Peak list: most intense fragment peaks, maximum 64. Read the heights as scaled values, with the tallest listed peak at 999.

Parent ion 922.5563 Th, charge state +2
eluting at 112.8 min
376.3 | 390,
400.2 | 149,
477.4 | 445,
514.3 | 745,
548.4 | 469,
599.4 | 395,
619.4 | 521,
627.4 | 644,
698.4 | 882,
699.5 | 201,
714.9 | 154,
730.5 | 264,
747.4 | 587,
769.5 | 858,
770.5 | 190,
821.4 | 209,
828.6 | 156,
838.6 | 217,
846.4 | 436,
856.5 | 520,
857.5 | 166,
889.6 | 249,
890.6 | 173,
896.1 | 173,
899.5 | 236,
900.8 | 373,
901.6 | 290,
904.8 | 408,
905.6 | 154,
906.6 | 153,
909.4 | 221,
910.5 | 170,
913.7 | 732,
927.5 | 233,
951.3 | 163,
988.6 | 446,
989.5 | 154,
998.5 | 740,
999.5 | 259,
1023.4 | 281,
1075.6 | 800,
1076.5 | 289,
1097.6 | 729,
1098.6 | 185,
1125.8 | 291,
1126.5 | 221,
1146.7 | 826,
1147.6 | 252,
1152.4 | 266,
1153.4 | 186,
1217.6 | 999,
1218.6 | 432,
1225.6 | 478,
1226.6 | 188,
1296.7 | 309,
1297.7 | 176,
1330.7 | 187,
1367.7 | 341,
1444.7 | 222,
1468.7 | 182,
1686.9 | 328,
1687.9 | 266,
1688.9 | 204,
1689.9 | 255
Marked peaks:
376.3: y1 +K(tmt)
477.4: y2 +T
548.4: y3 +A
619.4: y4 +A
747.4: y5 +Q
846.4: y6 +V
988.6: y8 +AA
1075.6: y9 +S
1146.7: y10 +A
1217.6: y11 +A
1330.7: y12 +I
1444.7: y13 +N
400.2: b2 +(tmt)-GL
514.3: b3 +N
627.4: b4 +I
698.4: b5 +A
769.5: b6 +A
856.5: b7 +S
927.5: b8 +A
998.5: b9 +A
1097.6: b10 +V
1225.6: b11 +Q
1296.7: b12 +A
1367.7: b13 +A
1468.7: b14 +T
730.5: y5-NH3
838.6: b7-H2O
909.4: b8-H2O
599.4: a4
828.6: y6-H2O or a7
899.5: y7-H2O or a8
913.7: parent-H2O++
699.5: b5 13C
770.5: b6 13C
857.5: b7 13C
989.5: y8 13C
999.5: b9 13C
1076.5: y9 13C
1098.6: b10 13C
1147.6: y10 13C
1218.6: y11 13C
1226.6: b11 13C
1297.7: b12 13C
Sequences that fit:
1) (tmt)-GLNIAASAAVQAATK(tmt) - 99%
Elemental formula: C75[13C]8H144N20[15N]2O24
Calculated mass: 1843.0933 Da
Matched intensity: 78%
Source protein: Receptor expression-enhancing protein 4 (REEP4, Q9H6H4)
Organism: Homo sapiens
Neutral mass: 1843.098 Da
Residues the ladder does not order: G1-L2

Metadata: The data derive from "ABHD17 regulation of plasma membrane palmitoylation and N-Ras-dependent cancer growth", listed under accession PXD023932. Origin (species): Homo sapiens. Digestion enzyme: trypsin. Precursors were fragmented using CID. The fragment scans are low resolution (about ±0.5 m/z).